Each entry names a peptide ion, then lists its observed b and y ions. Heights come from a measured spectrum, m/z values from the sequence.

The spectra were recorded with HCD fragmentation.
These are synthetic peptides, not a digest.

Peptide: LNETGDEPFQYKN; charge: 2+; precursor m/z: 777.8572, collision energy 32
133.061 <50> y1
228.134 <999> b2
261.156 <480> y2
357.177 <360> b3
398.703 <20> y6(2+)
424.219 <420> y3
458.225 <60> b4
515.246 <10> b5
552.278 <170> y4
599.772 <10> y10(2+)
630.273 <50> b6
699.346 <70> y5
759.316 <60> b7
796.399 <659> y6
925.441 <160> y7
1003.437 <20> b9
1040.468 <80> y8
1097.490 <360> y9
1131.495 <20> b10
1198.537 <320> y10
1327.580 <150> y11
1441.623 <50> y12

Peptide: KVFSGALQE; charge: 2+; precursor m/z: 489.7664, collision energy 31
148.060 <420> y1
276.119 <150> y2
375.239 <50> b3
519.293 <70> b5
590.330 <999> b6
703.414 <509> b7
831.472 <120> b8

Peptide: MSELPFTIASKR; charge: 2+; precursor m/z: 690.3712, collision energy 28
175.119 <20> y1
219.080 <80> b2
348.122 <400> b3
390.246 <20> y3
460.272 <240> y8(2+)
461.206 <130> b4
461.283 <50> y4
516.814 <100> y9(2+)
574.367 <40> y5
581.335 <40> y10(2+)
624.851 <60> y11(2+)
675.415 <60> y6
822.483 <50> y7
919.536 <999> y8
1032.620 <60> y9
1161.663 <40> y10
1248.695 <30> y11

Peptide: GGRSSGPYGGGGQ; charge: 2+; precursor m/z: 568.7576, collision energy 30
115.050 <70> b2
147.076 <919> y1
204.098 <509> y2
261.119 <260> y3
271.151 <70> b3
318.141 <190> y4
375.162 <380> y5
410.191 <60> b9(2+)
445.215 <160> b5
467.212 <80> b11(2+)
495.723 <190> b12(2+)
502.237 <270> b6
635.278 <150> y7
692.300 <110> y8
762.353 <999> b8
819.374 <500> b9
876.396 <430> b10
933.417 <559> b11
990.439 <749> b12

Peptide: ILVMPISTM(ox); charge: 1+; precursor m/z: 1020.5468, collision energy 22
326.244 <60> b3
354.133 <30> y3
457.284 <60> b4
554.337 <60> b5
564.270 <999> y5
667.421 <170> b6
695.310 <270> y6
754.453 <60> b7
794.379 <60> y7
855.501 <70> b8

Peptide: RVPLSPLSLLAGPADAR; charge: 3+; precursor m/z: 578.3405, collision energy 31
175.119 <50> y1
246.156 <450> y2
256.177 <30> b2
265.140 <130> y5(2+)
293.651 <40> y6(2+)
325.703 <90> b6(2+)
361.183 <30> y3
382.245 <70> b7(2+)
425.761 <180> b8(2+)
432.220 <40> y4
466.314 <50> b4
482.303 <70> b9(2+)
529.273 <360> y5
538.845 <40> b10(2+)
553.346 <360> b5
574.364 <20> b11(2+)
586.294 <999> y6
657.331 <949> y7
763.482 <110> b7
770.416 <250> y8
850.515 <280> b8
883.500 <40> y9
963.599 <460> b9
970.532 <60> y10
1076.683 <30> b10
1147.720 <10> b11
1204.741 <20> b12

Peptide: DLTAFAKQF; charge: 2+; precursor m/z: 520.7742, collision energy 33
166.086 <450> y1
229.118 <999> b2
294.145 <380> y2
320.676 <80> y5(2+)
330.166 <430> b3
356.195 <50> y6(2+)
401.203 <90> b4
406.719 <20> y7(2+)
422.240 <519> y3
438.235 <20> b8(2+)
493.277 <400> y4
548.271 <50> b5
619.309 <40> b6
640.345 <609> y5
711.382 <310> y6
812.430 <320> y7
875.462 <90> b8

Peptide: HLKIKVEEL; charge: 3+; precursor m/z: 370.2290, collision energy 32
132.102 <809> y1
246.668 <30> b4(2+)
251.150 <999> b2
310.716 <200> b5(2+)
360.250 <210> b6(2+)
379.245 <310> b3
424.771 <240> b7(2+)
489.293 <140> b8(2+)
492.329 <150> b4
620.424 <90> b5
719.493 <30> b6

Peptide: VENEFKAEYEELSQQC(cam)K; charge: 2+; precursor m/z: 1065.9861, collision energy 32
147.113 <110> y1
229.118 <370> b2
307.143 <799> y2
343.161 <490> b3
435.202 <350> y3
472.204 <609> b4
563.261 <250> y4
619.272 <260> b5
620.280 <60> b10(2+)
650.293 <889> y5
684.801 <40> b11(2+)
741.343 <20> b12(2+)
747.367 <100> b6
756.854 <160> y12(2+)
763.377 <460> y6
784.859 <20> b13(2+)
818.404 <380> b7
830.388 <190> y13(2+)
892.419 <330> y7
894.909 <50> y14(2+)
947.447 <290> b8
951.931 <200> y15(2+)
992.933 <20> b16(2+)
1016.452 <110> y16(2+)
1021.462 <390> y8
1110.510 <90> b9
1184.525 <569> y9
1239.553 <110> b10
1313.568 <500> y10
1368.595 <150> b11
1384.605 <999> y11
1481.679 <100> b12
1512.700 <450> y12
1568.712 <50> b13
1659.768 <200> y13
1696.770 <40> b14
1788.811 <30> y14
1824.829 <40> b15
1902.854 <30> y15
1984.859 <10> b16

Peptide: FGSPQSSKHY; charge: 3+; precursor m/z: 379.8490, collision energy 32
182.081 <170> y1
205.097 <180> b2
292.129 <60> b3
319.140 <669> y2
375.182 <20> y6(2+)
389.182 <10> b4
423.709 <999> y7(2+)
447.235 <50> y3
467.225 <70> y8(2+)
495.736 <50> y9(2+)
534.267 <120> y4
621.299 <509> y5
749.358 <180> y6
846.410 <190> y7

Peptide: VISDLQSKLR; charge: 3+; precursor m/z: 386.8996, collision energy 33
175.119 <500> y1
213.160 <70> b2
288.203 <220> y2
316.198 <30> y5(2+)
372.740 <230> y6(2+)
416.298 <140> y3
430.253 <130> y7(2+)
473.769 <280> y8(2+)
503.330 <999> y4
530.311 <40> y9(2+)
631.389 <869> y5
744.473 <380> y6
859.500 <210> y7
946.532 <230> y8